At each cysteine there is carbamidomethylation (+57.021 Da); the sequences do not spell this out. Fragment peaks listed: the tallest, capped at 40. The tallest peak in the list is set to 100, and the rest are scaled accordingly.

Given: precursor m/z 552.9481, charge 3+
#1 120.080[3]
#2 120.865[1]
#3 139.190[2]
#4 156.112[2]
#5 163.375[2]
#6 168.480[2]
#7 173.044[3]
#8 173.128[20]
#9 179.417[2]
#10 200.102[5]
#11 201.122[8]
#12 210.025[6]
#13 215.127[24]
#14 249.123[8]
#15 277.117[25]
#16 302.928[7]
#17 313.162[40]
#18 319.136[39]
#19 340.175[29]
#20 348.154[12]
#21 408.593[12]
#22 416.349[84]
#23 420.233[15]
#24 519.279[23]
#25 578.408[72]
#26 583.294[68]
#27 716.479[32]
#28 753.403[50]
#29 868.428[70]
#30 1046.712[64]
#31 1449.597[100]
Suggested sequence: SLFEAQIDAVYAAMK, 90%
Theoretical neutral mass: 1655.8229 Da; Precursor error: -0.3 ppm; Share of listed intensity explained: 28%; Backbone bonds with an ion: 5 of 14; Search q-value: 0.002
Peak annotations:
120.080	F immonium
173.128	a_2
201.122	b_2
420.233	y_4
583.294	y_5
753.403	y_7
868.428	y_8

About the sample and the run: The proteins underwent trypsin digestion. Acquired on Q Exactive.